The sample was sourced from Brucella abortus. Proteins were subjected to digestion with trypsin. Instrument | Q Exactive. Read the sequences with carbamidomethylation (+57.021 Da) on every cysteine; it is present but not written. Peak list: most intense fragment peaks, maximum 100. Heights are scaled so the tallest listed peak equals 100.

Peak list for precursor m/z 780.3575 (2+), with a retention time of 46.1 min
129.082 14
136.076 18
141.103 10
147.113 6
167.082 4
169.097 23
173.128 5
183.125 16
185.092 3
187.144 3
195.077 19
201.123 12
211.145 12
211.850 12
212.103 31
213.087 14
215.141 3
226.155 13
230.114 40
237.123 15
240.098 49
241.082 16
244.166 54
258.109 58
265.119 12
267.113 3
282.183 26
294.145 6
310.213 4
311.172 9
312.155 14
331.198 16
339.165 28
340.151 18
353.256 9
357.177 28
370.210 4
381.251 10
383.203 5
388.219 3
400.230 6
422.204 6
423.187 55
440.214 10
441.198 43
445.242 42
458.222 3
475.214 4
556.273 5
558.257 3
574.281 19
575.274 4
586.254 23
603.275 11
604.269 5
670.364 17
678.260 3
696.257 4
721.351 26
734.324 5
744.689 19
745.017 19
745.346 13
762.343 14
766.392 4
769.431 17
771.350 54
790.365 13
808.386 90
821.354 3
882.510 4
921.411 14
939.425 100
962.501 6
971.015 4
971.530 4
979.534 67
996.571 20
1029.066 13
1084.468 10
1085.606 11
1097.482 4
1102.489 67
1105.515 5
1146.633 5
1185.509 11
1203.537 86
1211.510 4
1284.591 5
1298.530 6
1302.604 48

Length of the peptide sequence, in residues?
A total of 14 residues.

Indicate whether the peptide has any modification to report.
No reportable modification.

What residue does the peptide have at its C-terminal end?
Lysine [K].

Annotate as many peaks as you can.
mz,ion
136.08,imm. Y
147.11,y1
167.08,int. SP-H2O
173.13,int. VT-CO
185.09,int. SP
201.12,int. VT
226.16,y2-H2O
230.11,a2
237.12,int. TY-CO
240.10,b2-H2O
241.08,b2-NH3
244.17,y2
258.11,b2
265.12,int. TY
331.20,y3
339.17,b3-H2O
340.15,b3-NH3
357.18,b3
370.21,y4-H2O
388.22,y4
440.21,b4-H2O
441.20,b4-NH3
445.24,y5
458.22,b4
556.27,y6-H2O
574.28,y6
603.28,b5-H2O
721.35,y7
734.32,b6-H2O
771.35,prec-H2O(2+)
808.39,y8
821.35,b7-H2O
921.41,y9-H2O
939.43,y9
1102.49,y10
1203.54,y11
1211.51,b11-H2O
1284.59,y12-H2O
1298.53,b12-H2O
1302.60,y12

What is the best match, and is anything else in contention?
QEVTYMSFEGGSPK, probability 0.99
Further peaks fit a co-eluting peptide: APIVPSRPAEQPVNIVGNVPQR, 3+, precursor 780.11. Ions: b2 169.10, b3 282.18, b4 381.25, y3 400.23, y6 670.36, y7 769.43, b11 1146.63